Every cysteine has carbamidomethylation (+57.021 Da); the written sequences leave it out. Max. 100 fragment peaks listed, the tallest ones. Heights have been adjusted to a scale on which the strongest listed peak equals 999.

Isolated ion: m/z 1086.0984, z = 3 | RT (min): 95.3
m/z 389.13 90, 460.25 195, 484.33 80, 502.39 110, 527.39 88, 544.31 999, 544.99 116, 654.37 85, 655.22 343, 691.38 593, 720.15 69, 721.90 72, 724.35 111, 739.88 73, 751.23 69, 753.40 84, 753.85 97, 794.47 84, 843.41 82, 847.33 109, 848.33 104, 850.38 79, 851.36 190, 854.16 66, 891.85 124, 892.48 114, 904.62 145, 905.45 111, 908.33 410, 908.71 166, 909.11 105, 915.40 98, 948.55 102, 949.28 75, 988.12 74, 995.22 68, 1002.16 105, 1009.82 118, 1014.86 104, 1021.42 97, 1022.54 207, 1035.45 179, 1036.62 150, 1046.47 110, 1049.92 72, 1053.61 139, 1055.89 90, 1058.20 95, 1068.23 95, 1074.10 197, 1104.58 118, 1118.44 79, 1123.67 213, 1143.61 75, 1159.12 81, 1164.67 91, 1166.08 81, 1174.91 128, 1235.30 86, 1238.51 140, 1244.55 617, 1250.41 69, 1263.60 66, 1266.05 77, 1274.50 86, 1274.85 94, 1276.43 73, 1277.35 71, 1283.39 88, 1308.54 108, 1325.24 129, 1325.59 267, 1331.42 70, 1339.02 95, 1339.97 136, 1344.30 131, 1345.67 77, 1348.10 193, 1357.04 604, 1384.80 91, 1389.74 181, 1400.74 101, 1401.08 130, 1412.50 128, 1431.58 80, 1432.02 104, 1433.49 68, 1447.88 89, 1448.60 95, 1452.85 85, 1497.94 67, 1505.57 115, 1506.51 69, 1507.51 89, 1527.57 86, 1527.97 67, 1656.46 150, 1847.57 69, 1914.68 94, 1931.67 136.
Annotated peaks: y5 at 544.31, b5 at 655.22, y6 at 691.38, b6-H2O at 751.23, y7 at 851.36, b15-H2O++ at 891.85, y8 at 908.33, b17++ at 1009.82, y9 at 1022.54, y19++ at 1058.20, y10 at 1123.67, b20-H2O++ at 1166.08, b20++ at 1174.91, y11 at 1238.51, y22++ at 1244.55, b22-H2O++ at 1274.50, b22++ at 1283.39, y12-NH3 at 1308.54, y12 at 1325.59, b23-H2O++ at 1348.10, b23++ at 1357.04, b11 at 1412.50, y25++ at 1432.02, b26++ at 1497.94, b12 at 1527.57, b13 at 1656.46, b16 at 1931.67
Ranking:
1) DYDNFNPFERNDEGSMSDTNGCFPGQSR	0.99
Mods: only the fixed ones
Precursor mass error: -4.9 ppm
Explained intensity: 47%
Backbone bonds with an ion: 16 of 27
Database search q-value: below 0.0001
Neutral mass: 3255.273 Da

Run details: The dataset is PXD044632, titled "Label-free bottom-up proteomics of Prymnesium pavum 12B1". Taxon: Prymnesium parvum. Enzyme used for proteolysis: trypsin. Fragmentation: CID; instrument: Orbitrap Fusion. Fragment masses are of low resolution, good to about 0.5 m/z.